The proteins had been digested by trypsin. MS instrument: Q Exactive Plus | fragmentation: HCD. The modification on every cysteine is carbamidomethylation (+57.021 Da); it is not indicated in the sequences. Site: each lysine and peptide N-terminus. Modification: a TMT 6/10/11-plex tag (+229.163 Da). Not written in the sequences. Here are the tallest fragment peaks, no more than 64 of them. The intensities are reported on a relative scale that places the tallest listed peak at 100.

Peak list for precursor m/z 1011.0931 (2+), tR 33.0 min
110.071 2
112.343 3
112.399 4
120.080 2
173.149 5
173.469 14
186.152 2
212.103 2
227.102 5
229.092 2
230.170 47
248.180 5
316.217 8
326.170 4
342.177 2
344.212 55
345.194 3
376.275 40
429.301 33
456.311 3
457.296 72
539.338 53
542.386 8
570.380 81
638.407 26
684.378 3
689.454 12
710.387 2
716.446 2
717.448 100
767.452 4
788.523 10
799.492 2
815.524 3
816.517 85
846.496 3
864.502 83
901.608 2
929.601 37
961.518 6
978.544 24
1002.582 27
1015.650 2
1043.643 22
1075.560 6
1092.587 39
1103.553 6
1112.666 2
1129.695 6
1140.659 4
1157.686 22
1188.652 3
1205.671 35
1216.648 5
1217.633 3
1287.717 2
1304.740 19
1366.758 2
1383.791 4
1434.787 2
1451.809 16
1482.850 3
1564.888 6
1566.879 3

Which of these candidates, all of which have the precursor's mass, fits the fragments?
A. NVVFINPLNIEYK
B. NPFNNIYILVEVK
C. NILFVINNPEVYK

Option: C; peptide: NILFVINNPEVYK.

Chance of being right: 99%
Peak annotations: 120.080 immonium F | 212.103 internal NP | 227.102 internal PE | 229.092 internal NN | 230.170 cleaved tag | 316.217 a1 | 326.170 internal PEV | 342.177 internal INN | 344.212 b1 | 376.275 y1 | 429.301 a2 | 457.296 b2 | 539.338 y2 | 542.386 a3 | 570.380 b3 | 638.407 y3 | 689.454 a4 | 717.448 b4 | 767.452 y4 | 788.523 a5 | 799.492 b5-NH3 | 816.517 b5 | 846.496 y5-H2O | 864.502 y5 | 901.608 a6 | 929.601 b6 | 961.518 y6-NH3 | 978.544 y6 | 1002.582 p-NH3^2 | 1015.650 a7 | 1043.643 b7 | 1075.560 y7-NH3 | 1092.587 y7 | 1129.695 a8 | 1140.659 b8-NH3 | 1157.686 b8 | 1188.652 y8-NH3 | 1205.671 y8 | 1287.717 y9-NH3 | 1304.740 y9 | 1366.758 b10-NH3 | 1383.791 b10 | 1434.787 y10-NH3 | 1451.809 y10 | 1482.850 b11 | 1564.888 y11